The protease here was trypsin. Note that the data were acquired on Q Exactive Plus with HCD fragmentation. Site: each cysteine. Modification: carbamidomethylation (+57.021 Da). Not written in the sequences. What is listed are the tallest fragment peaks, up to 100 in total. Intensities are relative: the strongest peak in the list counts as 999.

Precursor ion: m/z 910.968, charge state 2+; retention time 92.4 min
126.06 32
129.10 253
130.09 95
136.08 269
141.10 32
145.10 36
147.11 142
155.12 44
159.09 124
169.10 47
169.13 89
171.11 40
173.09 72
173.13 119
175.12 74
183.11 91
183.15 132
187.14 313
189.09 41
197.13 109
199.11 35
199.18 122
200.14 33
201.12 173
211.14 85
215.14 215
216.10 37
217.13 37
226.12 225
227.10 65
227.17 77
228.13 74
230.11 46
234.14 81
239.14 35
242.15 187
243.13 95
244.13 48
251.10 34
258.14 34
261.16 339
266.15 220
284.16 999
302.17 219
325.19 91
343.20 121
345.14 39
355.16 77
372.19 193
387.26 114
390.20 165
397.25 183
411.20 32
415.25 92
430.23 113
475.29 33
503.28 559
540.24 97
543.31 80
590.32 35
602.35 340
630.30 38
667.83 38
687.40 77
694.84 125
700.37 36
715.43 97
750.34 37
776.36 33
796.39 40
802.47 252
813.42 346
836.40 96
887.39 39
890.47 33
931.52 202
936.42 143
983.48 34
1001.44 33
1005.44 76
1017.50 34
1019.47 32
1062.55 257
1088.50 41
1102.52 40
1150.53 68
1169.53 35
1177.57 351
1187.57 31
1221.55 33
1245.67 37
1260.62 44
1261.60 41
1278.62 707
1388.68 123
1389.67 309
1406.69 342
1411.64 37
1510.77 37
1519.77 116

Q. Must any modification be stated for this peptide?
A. Negative.

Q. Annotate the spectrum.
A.
y1-H2O: 129.10
y1-NH3: 130.09
y1: 147.11
a2: 173.13
b2-H2O: 183.11
TL-CO internal: 187.14
ST internal: 189.09
TL-H2O internal: 197.13
b2: 201.12
TL internal: 215.14
QT internal: 230.11
LQ internal: 242.15
LE internal: 243.13
y2-NH3: 244.13
y2: 261.16
b3-H2O: 284.16
b3: 302.17
TLQ-H2O internal: 325.19
TLQ internal: 343.20
QTD internal: 345.14
y3-H2O: 372.19
a4: 387.26
y3: 390.20
b4-H2O: 397.25
b4: 415.25
STLQ internal: 430.23
y4: 503.28
b5: 543.31
y5: 602.35
y12-H2O²⁺: 694.84
y6: 715.43
y7: 802.47
y8: 931.52
b9: 1019.47
y9: 1062.55
b10-H2O: 1088.50
y10: 1177.57
y11-H2O: 1260.62
y11-NH3: 1261.60
y11: 1278.62
y12-H2O: 1388.68
y12-NH3: 1389.67
y12: 1406.69
y13: 1519.77

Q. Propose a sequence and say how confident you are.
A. ISTLQTDMESIVLENK (confident, 99%)

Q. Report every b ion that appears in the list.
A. b2, b3, b4, b5 and b9.

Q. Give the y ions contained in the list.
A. y1, y2, y3, y4, y5, y6, y7, y8, y9, y10, y11, y12 and y13.